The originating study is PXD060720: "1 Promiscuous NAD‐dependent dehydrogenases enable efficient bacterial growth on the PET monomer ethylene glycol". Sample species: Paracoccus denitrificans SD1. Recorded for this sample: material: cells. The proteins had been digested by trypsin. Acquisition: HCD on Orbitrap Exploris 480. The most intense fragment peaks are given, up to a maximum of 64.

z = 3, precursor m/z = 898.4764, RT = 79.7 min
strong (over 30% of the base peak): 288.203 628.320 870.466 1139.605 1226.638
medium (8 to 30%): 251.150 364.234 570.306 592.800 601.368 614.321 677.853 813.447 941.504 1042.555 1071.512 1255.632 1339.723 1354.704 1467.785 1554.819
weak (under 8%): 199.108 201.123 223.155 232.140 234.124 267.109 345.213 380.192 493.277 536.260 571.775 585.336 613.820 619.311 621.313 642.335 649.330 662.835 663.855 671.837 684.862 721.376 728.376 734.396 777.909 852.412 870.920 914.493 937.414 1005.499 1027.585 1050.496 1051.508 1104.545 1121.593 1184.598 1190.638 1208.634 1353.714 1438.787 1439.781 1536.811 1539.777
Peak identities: 288.203 (y_2+ +IR), 601.368 (y_5+ +VVD), 813.447 (y_7+ +PD), 870.466 (y_8+ +G), 941.504 (y_9+ +A), 1042.555 (y_10+ +T), 1139.605 (y_11+ +P), 570.306 (y_11++), 1226.638 (y_12+ +S), 613.820 (y_12++), 1339.723 (y_13+ +L), 1438.787 (y_14+ +V), 251.150 (b_2+ +LH), 364.234 (b_3+ +L), 493.277 (b_4+ +E), 1071.512 (b_9+), 536.260 (b_9++), 1184.598 (b_10+ +L), 592.800 (b_10++), 1255.632 (b_11+ +A), 628.320 (b_11++), 1354.704 (b_12+ +V), 677.853 (b_12++), 1467.785 (b_13+ +L), 734.396 (b_13++), 1554.819 (b_14+ +S), 777.909 (b_14++), 1121.593 (y_11-H2O+), 1208.634 (y_12-H2O+), 619.311 (b_11-H2O++), 1536.811 (b_14-H2O+), 223.155 (a_2+), 1439.781 (a_13+), 199.108 (internal PT), 201.123 (internal LS), 380.192 (internal HLE)
Interpretation: LHLEGKDYDLAVLSPTAGPDVVDIR
Certainty: secure, 99%
Other possibilities: nothing close
Modified residues: none | Monoisotopic mass: 2692.4072 Da | Explained intensity: 80% | Bond coverage: 15 of 24 | Protein match: Citrate synthase (Pden_3716, A1B8D9) | Position in protein: 9-33 | Protein's organism: Paracoccus denitrificans | Measured neutral mass: 2692.407 Da
Further peaks fit a co-eluting peptide: NAAGEYYLTDIPELAR/2 at m/z 898.45, with 585.336 (y_5+), 914.493 (y_8+), 1027.585 (y_9+), 1190.638 (y_10+), 1539.777 (y_13+)